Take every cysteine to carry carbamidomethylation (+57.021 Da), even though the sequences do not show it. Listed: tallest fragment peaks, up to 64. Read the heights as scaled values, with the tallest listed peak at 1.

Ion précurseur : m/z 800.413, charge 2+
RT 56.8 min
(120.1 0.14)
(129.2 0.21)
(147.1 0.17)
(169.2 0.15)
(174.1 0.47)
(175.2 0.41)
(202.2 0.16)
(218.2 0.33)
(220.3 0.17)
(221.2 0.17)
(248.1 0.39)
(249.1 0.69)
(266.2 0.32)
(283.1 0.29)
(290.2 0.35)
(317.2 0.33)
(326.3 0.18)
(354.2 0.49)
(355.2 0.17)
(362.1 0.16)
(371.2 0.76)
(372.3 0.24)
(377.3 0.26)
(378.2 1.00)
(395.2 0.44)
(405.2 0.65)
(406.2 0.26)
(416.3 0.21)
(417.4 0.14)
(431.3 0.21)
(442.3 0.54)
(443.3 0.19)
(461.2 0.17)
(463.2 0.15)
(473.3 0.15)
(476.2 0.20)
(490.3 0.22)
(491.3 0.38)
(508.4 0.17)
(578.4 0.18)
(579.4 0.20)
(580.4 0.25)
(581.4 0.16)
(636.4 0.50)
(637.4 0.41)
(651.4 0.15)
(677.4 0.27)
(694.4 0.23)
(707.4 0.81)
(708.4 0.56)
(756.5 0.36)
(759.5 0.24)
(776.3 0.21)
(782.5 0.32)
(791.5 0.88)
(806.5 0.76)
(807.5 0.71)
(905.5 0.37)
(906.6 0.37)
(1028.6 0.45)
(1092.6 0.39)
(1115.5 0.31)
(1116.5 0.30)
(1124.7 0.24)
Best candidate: QHELPAM[Oxidation]DFVVVAK
Probability correct: 99%
PTMs: oxidation on M7; Calculated mass: 1598.8127 Da; Matched intensity: 31%; Bond coverage: 7 of 13; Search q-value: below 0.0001; Neutral mass: 1598.811 Da
What each peak is:
- 378.2: b3-NH3
- 791.5: p-H2O²⁺
- 249.1: b2-NH3
- 395.2: b3
- 248.1: b2-H2O
- 1092.6: y10
- 491.3: b4-NH3
- 218.2: y2
- 317.2: y3
- 266.2: b2
- 377.3: b3-H2O
- 759.5: y7-H2O
- 490.3: b4-H2O
- 416.3: y4
- 129.2: y1-H2O
- 508.4: b4
- 147.1: y1
- 120.1: immonium F

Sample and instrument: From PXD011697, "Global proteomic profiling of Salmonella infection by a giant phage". Taxonomy: Salmonella phage SPN3US. Experimental condition: material: cells; medium: M9CA medium with glucose. Cleaved with trypsin. Data were collected on Orbitrap Fusion Lumos. Fragments were measured at unit resolution, so match them within 0.5 m/z.